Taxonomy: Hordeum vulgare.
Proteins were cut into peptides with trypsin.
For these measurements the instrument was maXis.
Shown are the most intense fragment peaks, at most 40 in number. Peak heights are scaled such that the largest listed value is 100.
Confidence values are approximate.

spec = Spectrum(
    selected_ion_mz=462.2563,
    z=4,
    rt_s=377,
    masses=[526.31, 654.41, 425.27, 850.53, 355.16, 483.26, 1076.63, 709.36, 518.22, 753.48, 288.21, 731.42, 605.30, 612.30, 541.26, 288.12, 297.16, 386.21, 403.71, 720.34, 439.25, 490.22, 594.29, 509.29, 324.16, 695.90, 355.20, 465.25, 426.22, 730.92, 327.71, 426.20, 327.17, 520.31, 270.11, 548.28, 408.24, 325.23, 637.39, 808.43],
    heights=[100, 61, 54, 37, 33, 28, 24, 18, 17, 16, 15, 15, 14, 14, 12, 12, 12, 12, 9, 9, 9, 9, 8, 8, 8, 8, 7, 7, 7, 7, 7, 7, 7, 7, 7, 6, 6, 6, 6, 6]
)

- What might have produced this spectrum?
    SEAPAGEKPEPVKTHLR (0.99)

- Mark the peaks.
  288.21 [y2+], 425.27 [y3+], 526.31 [y4+], 654.41 [y5+], 327.71 [y5++], 753.48 [y6+], 850.53 [y7+], 1076.63 [y9+], 695.90 [y12++], 731.42 [y13++], 288.12 [b3+], 408.24 [y3-NH3+], 509.29 [y4-NH3+], 637.39 [y5-NH3+], 270.11 [b3-H2O+], 297.16 [internal-APAG], 324.16 [internal-PEP], 325.23 [internal-PVK], 355.16 [internal-PAGE], 355.20 [internal-EKP], 386.21 [internal-AGEK], 483.26 [internal-PAGEK]

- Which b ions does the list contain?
  b3.

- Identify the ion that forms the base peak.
  mz=526.31; ion=y4+; description=the last 4 residues (THLR), charge 1+

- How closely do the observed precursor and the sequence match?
  The theoretical m/z is 462.2509, which gives an error of +11.7 ppm.

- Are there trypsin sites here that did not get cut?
  Yes, 1; the enzyme did not cut after K13.